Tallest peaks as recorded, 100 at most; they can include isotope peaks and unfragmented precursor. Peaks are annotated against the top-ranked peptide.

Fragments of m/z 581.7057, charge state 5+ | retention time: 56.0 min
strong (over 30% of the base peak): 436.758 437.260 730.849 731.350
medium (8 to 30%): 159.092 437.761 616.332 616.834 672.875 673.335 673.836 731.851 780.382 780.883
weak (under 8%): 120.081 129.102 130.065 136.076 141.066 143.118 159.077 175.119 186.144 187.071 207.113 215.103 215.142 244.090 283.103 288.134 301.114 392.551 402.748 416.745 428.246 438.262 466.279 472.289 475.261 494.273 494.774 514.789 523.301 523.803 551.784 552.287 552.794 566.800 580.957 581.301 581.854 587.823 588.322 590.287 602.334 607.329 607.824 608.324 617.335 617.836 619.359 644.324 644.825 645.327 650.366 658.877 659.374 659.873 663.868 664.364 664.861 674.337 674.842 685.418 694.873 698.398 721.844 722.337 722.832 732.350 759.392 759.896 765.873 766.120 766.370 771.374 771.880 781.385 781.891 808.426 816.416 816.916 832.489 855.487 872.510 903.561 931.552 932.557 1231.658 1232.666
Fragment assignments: 175.12 = y1 +R; 472.29 = y4 +PTV; 619.36 = y5 +F; 872.51 = y7 +PR; 436.76 = y7^2+; 494.27 = y8^2+ +D; 551.78 = y9^2+ +D; 644.83 = y10^2+ +W; 673.34 = y11^2+ +G; 730.85 = y12^2+ +D; 780.38 = y13^2+ +V; 685.42 = b5; 832.49 = b6 +F; 416.75 = b6^2+; 931.55 = b7 +V; 466.28 = b7^2+; 523.30 = b8^2+ +N; 587.82 = b9^2+ +E; 1231.66 = b10 +G; 616.33 = b10^2+; 672.88 = b11^2+ +L; 808.43 = b14^2+ +VDG; 602.33 = y5-NH3; 855.49 = y7-NH3; 428.25 = y7-NH3^2+; 721.84 = y12-H2O^2+; 771.37 = y13-H2O^2+; 514.79 = b8-NH3^2+; 607.33 = b10-H2O^2+; 607.82 = b10-NH3^2+; 663.87 = b11-H2O^2+; 664.36 = b11-NH3^2+; 903.56 = a7; 159.08 = int. EG-CO; 187.07 = int. EG; 215.10 = int. VD; 283.10 = int. NEG-H2O; 288.13 = int. TW; 301.11 = int. NEG; 698.40 = int. PRFPTV; 120.08 = F immonium; 159.09 = W immonium; 437.26 = y7^2+ isotope; 437.76 = y7^2+ 2nd isotope; 438.26 = y7^2+ 3rd isotope; 494.77 = y8^2+ isotope; 523.80 = b8^2+ isotope; 552.29 = y9^2+ isotope; 552.79 = y9^2+ 2nd isotope; 588.32 = b9^2+ isotope; 608.32 = b10-NH3^2+ isotope; 616.83 = b10^2+ isotope; 617.34 = b10^2+ 2nd isotope; 617.84 = b10^2+ 3rd isotope; 645.33 = y10^2+ isotope; 664.86 = b11-NH3^2+ isotope; 673.84 = y11^2+ isotope; 674.34 = y11^2+ 2nd isotope; 674.84 = y11^2+ 3rd isotope; 731.35 = y12^2+ isotope; 731.85 = y12^2+ 2nd isotope; 732.35 = y12^2+ 3rd isotope; 771.88 = y13-H2O^2+ isotope; 780.88 = y13^2+ isotope; 781.39 = y13^2+ 2nd isotope; 781.89 = y13^2+ 3rd isotope; 932.56 = b7 isotope; 1232.67 = b10 isotope
Proposed peptide: RKLTWFVNEGLVDGWDDPRFPTVR picked at isotope +1
Confidence: 90%
Alternative assignments: -
PTMs: none; Chemical formula: C134H199N37O36; Share of listed intensity explained: 85%; Species: Homo sapiens; Observed mass: 2903.492 Da (M+1 peak); Residues the ladder does not order: R1-W5, P18-R19, P21-V23

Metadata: The sample originates from Homo sapiens. Cleavage enzyme: trypsin. Fragmentation = HCD.